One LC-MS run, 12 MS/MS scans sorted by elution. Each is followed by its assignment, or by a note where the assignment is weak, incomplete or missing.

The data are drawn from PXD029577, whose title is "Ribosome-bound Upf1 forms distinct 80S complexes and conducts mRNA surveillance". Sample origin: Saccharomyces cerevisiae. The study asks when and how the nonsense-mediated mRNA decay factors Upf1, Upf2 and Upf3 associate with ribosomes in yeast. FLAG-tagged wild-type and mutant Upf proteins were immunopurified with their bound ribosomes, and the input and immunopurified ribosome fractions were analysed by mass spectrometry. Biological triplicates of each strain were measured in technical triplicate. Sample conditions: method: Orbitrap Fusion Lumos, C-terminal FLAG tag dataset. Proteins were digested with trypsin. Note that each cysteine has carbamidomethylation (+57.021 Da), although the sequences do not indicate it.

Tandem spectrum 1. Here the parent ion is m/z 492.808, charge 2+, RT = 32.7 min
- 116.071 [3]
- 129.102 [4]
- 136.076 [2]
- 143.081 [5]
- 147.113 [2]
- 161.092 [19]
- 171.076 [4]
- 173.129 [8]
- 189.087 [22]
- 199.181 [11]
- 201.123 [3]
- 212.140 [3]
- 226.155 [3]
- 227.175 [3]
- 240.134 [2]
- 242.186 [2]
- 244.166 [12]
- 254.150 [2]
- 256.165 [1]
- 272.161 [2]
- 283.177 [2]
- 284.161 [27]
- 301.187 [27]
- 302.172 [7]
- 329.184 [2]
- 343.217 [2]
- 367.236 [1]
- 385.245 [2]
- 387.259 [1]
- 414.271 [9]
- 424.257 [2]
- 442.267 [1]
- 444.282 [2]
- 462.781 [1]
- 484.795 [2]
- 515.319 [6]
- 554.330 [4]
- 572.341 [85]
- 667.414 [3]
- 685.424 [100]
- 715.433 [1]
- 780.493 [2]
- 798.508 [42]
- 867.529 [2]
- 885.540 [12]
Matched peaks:
- 147.113: y1
- 515.319: y5
- 129.102: y1-H2O
- 240.134: b2-H2O
- 367.236: b7-H2O^2
Match: EKVILAPSK (0.20); or EKVILASPK (0.05); or other (0.75)
These differ by one swap of neighbours.

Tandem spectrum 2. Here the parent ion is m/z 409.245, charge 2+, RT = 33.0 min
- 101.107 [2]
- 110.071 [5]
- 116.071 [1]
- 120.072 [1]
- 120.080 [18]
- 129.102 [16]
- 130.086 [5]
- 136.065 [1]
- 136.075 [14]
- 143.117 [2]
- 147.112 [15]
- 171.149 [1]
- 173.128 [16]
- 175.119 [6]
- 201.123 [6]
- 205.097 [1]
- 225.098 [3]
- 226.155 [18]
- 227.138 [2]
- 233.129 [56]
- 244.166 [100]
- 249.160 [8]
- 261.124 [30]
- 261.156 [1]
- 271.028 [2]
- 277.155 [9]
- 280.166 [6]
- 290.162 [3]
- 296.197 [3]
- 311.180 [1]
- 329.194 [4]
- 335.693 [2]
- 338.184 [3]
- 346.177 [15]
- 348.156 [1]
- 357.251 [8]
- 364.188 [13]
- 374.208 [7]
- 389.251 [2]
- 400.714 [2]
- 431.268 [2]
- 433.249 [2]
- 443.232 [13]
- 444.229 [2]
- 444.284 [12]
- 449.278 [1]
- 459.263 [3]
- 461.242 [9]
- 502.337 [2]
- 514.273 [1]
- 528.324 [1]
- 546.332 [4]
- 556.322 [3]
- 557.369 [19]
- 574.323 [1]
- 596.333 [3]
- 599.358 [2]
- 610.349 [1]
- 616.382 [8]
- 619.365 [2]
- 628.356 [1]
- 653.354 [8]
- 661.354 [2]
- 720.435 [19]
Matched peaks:
- 147.112: y1
- 244.166: y2
- 357.251: y3
- 444.284: y4
- 557.369: y5
- 720.435: y6
- 261.124: b2
- 374.208: b3
- 461.242: b4
- 574.323: b5
- 129.102: y1-H2O
- 130.086: y1-NH3
- 226.155: y2-H2O
- 227.138: y2-NH3
- 443.232: b4-H2O
- 556.322: b5-H2O
- 233.129: a2
- 433.249: a4
- 546.332: a5
- 173.128: IS-CO internal
- 201.123: IS internal
- 249.160: YI-CO internal
- 277.155: YI internal
- 346.177: YIS-H2O internal
- 364.188: YIS internal
- 101.107: K immonium
- 136.075: Y immonium
Match: PYISLPK (0.90)
Calculated mass: 816.4745 Da

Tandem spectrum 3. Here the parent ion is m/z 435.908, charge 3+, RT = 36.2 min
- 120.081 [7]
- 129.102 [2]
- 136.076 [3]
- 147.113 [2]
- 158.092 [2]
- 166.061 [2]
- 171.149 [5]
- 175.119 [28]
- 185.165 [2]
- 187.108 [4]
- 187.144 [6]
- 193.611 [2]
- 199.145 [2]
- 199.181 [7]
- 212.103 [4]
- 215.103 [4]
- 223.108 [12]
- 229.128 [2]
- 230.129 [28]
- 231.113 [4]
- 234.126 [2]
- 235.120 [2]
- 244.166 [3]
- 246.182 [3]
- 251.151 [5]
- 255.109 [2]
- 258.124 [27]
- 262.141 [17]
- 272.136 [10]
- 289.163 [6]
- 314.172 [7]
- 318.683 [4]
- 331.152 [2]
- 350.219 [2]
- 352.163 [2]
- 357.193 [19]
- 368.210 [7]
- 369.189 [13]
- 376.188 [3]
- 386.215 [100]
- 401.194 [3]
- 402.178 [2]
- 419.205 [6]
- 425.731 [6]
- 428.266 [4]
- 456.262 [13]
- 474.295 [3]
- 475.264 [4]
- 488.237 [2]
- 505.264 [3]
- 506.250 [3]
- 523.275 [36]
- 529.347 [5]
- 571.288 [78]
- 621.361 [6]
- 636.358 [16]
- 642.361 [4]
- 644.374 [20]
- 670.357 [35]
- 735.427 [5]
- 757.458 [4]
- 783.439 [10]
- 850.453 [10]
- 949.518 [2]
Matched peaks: none made
Match: unknown

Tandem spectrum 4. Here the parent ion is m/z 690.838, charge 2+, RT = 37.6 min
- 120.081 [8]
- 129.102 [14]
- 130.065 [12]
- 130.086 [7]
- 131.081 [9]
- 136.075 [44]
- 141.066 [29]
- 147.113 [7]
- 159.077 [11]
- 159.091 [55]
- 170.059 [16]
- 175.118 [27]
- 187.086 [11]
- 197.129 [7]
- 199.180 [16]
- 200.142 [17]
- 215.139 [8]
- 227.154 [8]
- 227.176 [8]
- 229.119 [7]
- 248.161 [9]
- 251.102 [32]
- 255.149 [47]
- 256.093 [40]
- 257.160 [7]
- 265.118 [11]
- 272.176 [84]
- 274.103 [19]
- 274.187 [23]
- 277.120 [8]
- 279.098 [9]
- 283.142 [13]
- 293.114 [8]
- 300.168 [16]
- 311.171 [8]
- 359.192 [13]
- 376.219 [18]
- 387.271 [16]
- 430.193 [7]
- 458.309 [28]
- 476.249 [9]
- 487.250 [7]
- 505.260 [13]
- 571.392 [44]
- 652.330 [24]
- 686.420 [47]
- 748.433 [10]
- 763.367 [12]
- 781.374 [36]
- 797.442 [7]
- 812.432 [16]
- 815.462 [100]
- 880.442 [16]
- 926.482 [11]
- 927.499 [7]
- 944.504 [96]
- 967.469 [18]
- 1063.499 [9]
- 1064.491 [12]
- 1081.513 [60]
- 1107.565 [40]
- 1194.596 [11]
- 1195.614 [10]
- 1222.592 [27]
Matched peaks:
- 147.113: y1
- 248.161: y2
- 376.219: y3
- 505.260: y4
- 652.330: y5
- 781.374: y6
- 880.442: y7
- 967.469: y8
- 1081.513: y9
- 1194.596: y10
- 300.168: b2
- 129.102: y1-H2O
- 130.086: y1-NH3
- 359.192: y3-NH3
- 487.250: y4-H2O
- 763.367: y6-H2O
- 1063.499: y9-H2O
- 1064.491: y9-NH3
- 272.176: a2
- 430.193: NSVE internal
- 120.081: F immonium
- 159.091: W immonium
Match: WLNSVEFEQTK (0.90)
Calculated mass: 1379.6721 Da

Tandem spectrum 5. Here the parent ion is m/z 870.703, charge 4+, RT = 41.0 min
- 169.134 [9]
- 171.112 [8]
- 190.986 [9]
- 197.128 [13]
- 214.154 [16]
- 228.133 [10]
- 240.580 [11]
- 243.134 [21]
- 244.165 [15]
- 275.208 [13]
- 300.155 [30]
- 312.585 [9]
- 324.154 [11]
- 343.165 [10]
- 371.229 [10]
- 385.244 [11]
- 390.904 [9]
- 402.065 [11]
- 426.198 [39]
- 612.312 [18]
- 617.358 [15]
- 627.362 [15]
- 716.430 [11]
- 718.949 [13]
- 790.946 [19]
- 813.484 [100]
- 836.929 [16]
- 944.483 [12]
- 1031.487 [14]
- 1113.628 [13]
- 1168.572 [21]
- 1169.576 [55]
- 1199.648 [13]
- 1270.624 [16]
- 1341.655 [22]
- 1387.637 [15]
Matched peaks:
- 275.208: y2
- 617.358: y5
- 716.430: y6
- 813.484: y7
- 1113.628: y10
- 171.112: b2
- 836.929: b15^2
- 426.198: PVND internal
Match: LGSEYKPNKDELNALLTTSEYSNVPVNDIKK (0.90)
Calculated mass: 3478.7831 Da

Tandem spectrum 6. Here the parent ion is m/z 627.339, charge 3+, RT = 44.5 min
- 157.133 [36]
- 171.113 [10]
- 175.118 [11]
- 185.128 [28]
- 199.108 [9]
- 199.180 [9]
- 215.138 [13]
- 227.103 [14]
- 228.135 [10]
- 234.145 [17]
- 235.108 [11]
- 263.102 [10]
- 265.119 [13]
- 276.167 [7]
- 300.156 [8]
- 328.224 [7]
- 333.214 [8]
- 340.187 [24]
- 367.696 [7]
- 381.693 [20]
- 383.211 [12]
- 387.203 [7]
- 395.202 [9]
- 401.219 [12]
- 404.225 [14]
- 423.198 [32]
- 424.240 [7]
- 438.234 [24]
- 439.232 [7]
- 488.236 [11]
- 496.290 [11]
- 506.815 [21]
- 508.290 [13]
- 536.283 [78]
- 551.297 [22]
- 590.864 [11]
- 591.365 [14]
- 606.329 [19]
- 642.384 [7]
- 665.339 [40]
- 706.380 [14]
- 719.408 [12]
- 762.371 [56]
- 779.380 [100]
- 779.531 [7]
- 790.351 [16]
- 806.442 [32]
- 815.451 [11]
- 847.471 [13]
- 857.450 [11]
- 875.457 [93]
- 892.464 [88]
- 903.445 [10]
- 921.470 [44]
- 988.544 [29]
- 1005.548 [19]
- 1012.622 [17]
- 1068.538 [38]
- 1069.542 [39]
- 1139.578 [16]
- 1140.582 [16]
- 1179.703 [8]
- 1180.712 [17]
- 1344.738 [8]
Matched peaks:
- 175.118: y1
- 276.167: y2
- 404.225: y3
- 551.297: y4
- 665.339: y5
- 779.380: y6
- 892.464: y7
- 1005.548: y8
- 1344.738: y11
- 199.108: b2
- 423.198: b4
- 536.283: b5
- 762.371: b7
- 381.693: b7^2
- 875.457: b8
- 438.234: b8^2
- 988.544: b9
- 387.203: y3-NH3
- 857.450: b8-H2O
- 171.113: a2
- 395.202: a4
- 508.290: a5
- 847.471: a8
- 227.103: PE internal
- 228.135: LN internal
- 340.187: IPE internal
- 439.232: TSHI internal
Match: PTSHIPELILNNFQTR (0.90)
Calculated mass: 1878.9952 Da
Likely also present: LAFDSLCLVSK, 2+, precursor 626.83. Ions: b2 185.128, y2 234.145, y3 333.214, y5 606.329, y6 719.408, y7 806.442, y8 921.470, y9 1068.538, y10 1139.578

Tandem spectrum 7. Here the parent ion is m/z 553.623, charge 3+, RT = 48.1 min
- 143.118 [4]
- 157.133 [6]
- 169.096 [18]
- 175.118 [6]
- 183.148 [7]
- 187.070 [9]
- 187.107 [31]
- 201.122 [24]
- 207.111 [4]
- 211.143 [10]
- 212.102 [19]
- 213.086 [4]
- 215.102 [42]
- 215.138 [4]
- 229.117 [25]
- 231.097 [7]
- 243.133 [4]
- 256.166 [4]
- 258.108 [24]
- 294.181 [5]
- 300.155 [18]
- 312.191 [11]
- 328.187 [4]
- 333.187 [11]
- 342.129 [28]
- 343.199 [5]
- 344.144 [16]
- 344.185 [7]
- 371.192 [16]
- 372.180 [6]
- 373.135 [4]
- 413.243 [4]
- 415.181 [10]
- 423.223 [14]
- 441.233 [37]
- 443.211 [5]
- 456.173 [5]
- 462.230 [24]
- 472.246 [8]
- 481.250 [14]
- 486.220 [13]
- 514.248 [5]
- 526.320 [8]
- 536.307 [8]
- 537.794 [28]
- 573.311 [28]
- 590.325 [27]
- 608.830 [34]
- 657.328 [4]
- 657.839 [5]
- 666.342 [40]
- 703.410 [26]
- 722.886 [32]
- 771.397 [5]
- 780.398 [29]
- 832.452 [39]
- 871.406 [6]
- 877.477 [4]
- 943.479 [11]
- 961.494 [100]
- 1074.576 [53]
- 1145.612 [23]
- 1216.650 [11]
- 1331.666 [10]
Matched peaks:
- 175.118: y1
- 333.187: y3
- 462.230: y4
- 590.325: y5
- 703.410: y6
- 832.452: y7
- 961.494: y8
- 481.250: y8^2
- 1074.576: y9
- 537.794: y9^2
- 1145.612: y10
- 573.311: y10^2
- 1216.650: y11
- 608.830: y11^2
- 1331.666: y12
- 666.342: y12^2
- 722.886: y13^2
- 780.398: y14^2
- 215.102: b2
- 328.187: b3
- 443.211: b4
- 514.248: b5
- 343.199: y6-H2O^2
- 943.479: y8-H2O
- 472.246: y8-H2O^2
- 771.397: y14-H2O^2
- 187.107: a2
- 187.070: DA internal
- 201.122: DL-CO internal
- 215.138: IE-CO internal
- 229.117: DL internal
- 243.133: IE internal
- 256.166: AAI internal
- 258.108: DAA internal
- 300.155: LDA internal
- 344.144: DLD internal
- 371.192: LDAA internal
- 415.181: DLDA internal
Match: VDLDAAIEELKEASR (0.99)
Calculated mass: 1657.8523 Da

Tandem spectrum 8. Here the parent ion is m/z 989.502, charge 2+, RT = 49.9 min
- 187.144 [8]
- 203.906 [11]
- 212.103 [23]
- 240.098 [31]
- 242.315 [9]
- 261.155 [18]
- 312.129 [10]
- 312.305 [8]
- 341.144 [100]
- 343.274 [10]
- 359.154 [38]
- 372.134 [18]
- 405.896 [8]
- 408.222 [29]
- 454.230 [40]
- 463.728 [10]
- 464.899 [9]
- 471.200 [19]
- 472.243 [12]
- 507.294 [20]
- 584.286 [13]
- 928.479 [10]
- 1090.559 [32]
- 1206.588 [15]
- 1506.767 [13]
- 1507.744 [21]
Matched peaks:
- 261.155: y2
- 408.222: y3
- 507.294: y4
- 1090.559: y9
- 1506.767: y13
- 359.154: b3
- 472.243: b4
- 240.098: b2-H2O
- 341.144: b3-H2O
- 454.230: b4-H2O
- 212.103: PN internal
- 372.134: PNC internal
- 471.200: PNCV internal
- 584.286: PNCVI internal
Match: (ac)-SQTITSLDPNCVIVFNK (0.90)
Calculated mass: 1976.9877 Da

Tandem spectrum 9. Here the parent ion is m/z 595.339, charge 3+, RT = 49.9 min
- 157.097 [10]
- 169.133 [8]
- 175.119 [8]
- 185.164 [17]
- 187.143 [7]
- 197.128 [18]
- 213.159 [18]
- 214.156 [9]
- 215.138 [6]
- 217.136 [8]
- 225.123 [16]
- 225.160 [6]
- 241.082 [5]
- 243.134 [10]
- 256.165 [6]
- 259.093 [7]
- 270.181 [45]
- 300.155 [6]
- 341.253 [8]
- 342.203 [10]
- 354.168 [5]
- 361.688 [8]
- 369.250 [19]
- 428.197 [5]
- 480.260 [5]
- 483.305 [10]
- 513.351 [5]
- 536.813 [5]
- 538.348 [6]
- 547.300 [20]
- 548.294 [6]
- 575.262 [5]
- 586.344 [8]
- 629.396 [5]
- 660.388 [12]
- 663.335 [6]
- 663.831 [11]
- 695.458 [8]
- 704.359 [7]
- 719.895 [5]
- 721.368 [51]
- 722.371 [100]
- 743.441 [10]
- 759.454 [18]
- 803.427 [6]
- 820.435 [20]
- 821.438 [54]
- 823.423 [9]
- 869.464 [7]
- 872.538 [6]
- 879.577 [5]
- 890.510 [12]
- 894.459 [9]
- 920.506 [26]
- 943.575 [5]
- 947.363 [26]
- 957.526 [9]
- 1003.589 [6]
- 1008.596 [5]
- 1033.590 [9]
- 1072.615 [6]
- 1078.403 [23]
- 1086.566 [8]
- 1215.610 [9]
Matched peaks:
- 175.119: y1
- 547.300: y4
- 660.388: y5
- 759.454: y6
- 872.538: y7
- 943.575: y8
- 1072.615: y9
- 536.813: y9^2
- 586.344: y10^2
- 483.305: y4-CH4SO
- 695.458: y6-CH4SO
- 879.577: y8-CH4SO
- 225.123: b2-NH3
- 354.168: b3-NH3
- 823.423: b7-H2O
- 894.459: b8-H2O
- 214.156: a2
Match: QIEELVEAIVLPM(ox)KR (0.99)
Calculated mass: 1782.9914 Da

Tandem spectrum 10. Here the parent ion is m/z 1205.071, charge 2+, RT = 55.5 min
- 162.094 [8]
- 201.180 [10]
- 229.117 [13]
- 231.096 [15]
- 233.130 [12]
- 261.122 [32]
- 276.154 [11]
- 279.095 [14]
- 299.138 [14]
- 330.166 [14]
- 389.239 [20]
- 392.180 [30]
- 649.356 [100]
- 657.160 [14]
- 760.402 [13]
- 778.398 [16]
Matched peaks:
- 276.154: y2
- 389.239: y3
- 649.356: y5
- 778.398: y6
- 229.117: b2
- 392.180: b3
- 231.096: TE internal
- 233.130: PY-CO internal
- 261.122: PY internal
- 279.095: DY internal
- 330.166: TEV internal
Match: LDYYTEVQDLDYLEPYIEK (0.90)
Calculated mass: 2408.1311 Da

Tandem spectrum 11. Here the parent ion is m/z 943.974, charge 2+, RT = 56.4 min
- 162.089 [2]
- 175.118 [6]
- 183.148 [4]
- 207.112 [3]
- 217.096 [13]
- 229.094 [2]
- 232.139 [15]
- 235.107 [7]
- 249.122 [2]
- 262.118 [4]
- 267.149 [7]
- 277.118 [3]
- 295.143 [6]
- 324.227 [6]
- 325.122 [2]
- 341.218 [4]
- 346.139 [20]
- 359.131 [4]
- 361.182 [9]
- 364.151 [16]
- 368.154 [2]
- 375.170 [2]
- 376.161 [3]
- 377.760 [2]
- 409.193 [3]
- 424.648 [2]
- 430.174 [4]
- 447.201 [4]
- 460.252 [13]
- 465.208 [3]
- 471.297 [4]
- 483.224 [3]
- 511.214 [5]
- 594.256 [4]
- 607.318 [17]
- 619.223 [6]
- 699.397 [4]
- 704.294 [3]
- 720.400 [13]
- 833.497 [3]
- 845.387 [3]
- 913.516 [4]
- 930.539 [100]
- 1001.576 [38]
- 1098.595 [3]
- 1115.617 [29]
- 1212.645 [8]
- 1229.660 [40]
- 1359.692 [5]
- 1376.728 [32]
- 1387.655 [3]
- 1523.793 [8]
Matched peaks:
- 175.118: y1
- 232.139: y2
- 361.182: y3
- 460.252: y4
- 607.318: y5
- 720.400: y6
- 930.539: y8
- 1001.576: y9
- 1115.617: y10
- 1229.660: y11
- 1376.728: y12
- 1523.793: y13
- 235.107: b2
- 364.151: b3
- 511.214: b4
- 913.516: y8-NH3
- 1098.595: y10-NH3
- 1212.645: y11-NH3
- 1359.692: y12-NH3
- 217.096: b2-H2O
- 346.139: b3-H2O
- 207.112: a2
- 483.224: a4
- 229.094: NN internal
- 249.122: EF-CO internal
- 262.118: FN internal
- 267.149: FF-CO internal
- 277.118: EF internal
- 295.143: FF internal
- 324.227: PIL internal
- 376.161: FNN internal
- 471.297: PILF internal
Match: FSEFFNNAPILFVEGR (0.99)
Calculated mass: 1885.9363 Da

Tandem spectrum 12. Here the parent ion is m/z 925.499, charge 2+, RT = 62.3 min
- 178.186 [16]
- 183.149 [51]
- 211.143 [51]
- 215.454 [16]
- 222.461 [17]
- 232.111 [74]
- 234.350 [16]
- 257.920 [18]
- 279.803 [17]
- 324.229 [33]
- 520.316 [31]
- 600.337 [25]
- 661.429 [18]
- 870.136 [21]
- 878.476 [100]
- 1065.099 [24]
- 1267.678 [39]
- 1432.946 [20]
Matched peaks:
- 520.316: y4
- 878.476: y7
- 1267.678: y10
- 232.111: a2
- 183.149: PI-CO internal
- 211.143: PI internal
- 324.229: PII internal
- 600.337: PIIFE internal
Match: CVPIIFEIPFNPIYK (0.60); or other (0.40)